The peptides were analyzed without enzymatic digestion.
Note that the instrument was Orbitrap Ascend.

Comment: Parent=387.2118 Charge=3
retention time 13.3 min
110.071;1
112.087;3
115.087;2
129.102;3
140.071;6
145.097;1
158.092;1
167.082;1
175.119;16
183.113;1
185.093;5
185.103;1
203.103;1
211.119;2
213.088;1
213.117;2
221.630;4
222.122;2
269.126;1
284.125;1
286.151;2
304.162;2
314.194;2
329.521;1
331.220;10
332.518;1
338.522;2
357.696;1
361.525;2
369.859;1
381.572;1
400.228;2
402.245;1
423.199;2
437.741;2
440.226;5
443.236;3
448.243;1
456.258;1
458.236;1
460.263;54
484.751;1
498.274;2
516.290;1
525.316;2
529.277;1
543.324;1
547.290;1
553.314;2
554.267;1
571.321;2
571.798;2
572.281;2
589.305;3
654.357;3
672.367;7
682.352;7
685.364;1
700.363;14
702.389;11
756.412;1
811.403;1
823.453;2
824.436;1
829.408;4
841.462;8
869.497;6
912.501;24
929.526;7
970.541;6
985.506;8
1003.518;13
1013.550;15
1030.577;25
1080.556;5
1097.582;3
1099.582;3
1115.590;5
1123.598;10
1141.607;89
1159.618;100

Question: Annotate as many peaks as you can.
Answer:
ion	m/z
y1 +R	175.119
y2 +R	331.220
y3 +E	460.263
y4 +E	589.305
y5 +L	702.389
y7 +AR	929.526
y8 +T	1030.577
b4	458.236
b5 +L	571.321
b6 +E	700.363
b7 +E	829.408
b8 +R	985.506
y1-NH3	158.092
y2-NH3	314.194
y3-NH3	443.236
y3-H2O^2+	221.630
y3-NH3^2+	222.122
y4-NH3	572.281
y4-H2O^2+	286.151
y5-NH3	685.364
y6-NH3	841.462
y7-NH3	912.501
y7-H2O^2+	456.258
y8-NH3	1013.550
b2-H2O	213.088
b3-H2O	284.125
b4-H2O	440.226
b5-H2O	553.314
b6-H2O	682.352
a2	203.103
a5	543.324
a6	672.367
p	1159.618
imm R-NH3	112.087

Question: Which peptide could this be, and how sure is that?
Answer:
1) ETARLEERR (prob. 0.99)

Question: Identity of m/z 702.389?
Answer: m/z 702.389 represents y5, namely the last 5 residues (LEERR), charge 1+.

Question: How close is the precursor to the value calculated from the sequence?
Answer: Referenced to the computed m/z of 387.2108, the error is +2.6 ppm.